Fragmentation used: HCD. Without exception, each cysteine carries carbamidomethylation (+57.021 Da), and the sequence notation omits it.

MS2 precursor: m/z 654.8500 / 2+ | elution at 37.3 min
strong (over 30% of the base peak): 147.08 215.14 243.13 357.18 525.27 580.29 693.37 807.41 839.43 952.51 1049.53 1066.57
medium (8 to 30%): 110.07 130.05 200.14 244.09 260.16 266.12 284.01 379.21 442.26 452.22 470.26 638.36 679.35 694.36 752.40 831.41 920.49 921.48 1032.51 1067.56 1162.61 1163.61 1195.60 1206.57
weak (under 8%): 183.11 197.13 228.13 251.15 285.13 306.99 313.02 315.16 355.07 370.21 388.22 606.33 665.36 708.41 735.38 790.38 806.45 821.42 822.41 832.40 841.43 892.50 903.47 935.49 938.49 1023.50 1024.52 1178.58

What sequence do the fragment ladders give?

The precursor is at m/z 654.8500, its charge is 2+, and its neutral mass is 1307.685 Da.

Beginning at water plus a proton (19.018), read the y ions from the C-terminus:
y1 147.08: +128.06 = Q
y2 260.16: +113.08 = L/I
y3 388.22: +128.06 = Q
y4 525.27: +137.05 = H
y5 638.36: +113.09 = L/I
y6 752.40: +114.04 = N
y7 839.43: +87.03 = S
y8 952.51: +113.08 = L/I
y9 1066.57: +114.06 = N
y10 1195.60: +129.03 = E
Gap from the last y ion to MH+: 113.09 = L/I

The b-ion series, read from the N-terminus, with a start of 1.007 (one proton):
b2 243.13: +242.12 = a gap that fits E + L/I, or K + N (order open)
b3 357.18: +114.05 = N
b4 470.26: +113.08 = L/I
b? 921.48: +451.22 = a gap of unknown composition
b? 1049.53: +128.05 = Q
b? 1162.61: +113.08 = L/I
MH+ minus water minus the last b ion: 128.07 = Q

Peptide match IENLSNLHQLQ; calc. mass 1307.683 Da. The masses do not tell L from I, so that choice is not read from the ladders.

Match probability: 99%
Peak identities: 147.08 -> y1, 260.16 -> y2, 388.22 -> y3, 525.27 -> y4, 638.36 -> y5, 752.40 -> y6, 839.43 -> y7, 952.51 -> y8, 1066.57 -> y9, 1195.60 -> y10, 243.13 -> b2, 357.18 -> b3, 470.26 -> b4, 921.48 -> b8, 1049.53 -> b9, 1162.61 -> b10, 130.05 -> y1-NH3, 370.21 -> y3-H2O, 735.38 -> y6-NH3, 821.42 -> y7-H2O, 822.41 -> y7-NH3, 935.49 -> y8-NH3, 1178.58 -> y10-NH3, 903.47 -> b8-H2O, 1032.51 -> b9-NH3, 215.14 -> a2, 442.26 -> a4, 200.14 -> int(NL-CO), 228.13 -> int(NL), 244.09 -> int(EN), 251.15 -> int(LH), 266.12 -> int(HQ), 315.16 -> int(NLS), 379.21 -> int(LHQ), 452.22 -> int(SNLH), 110.07 -> imm H, 1163.61 -> b10 isotope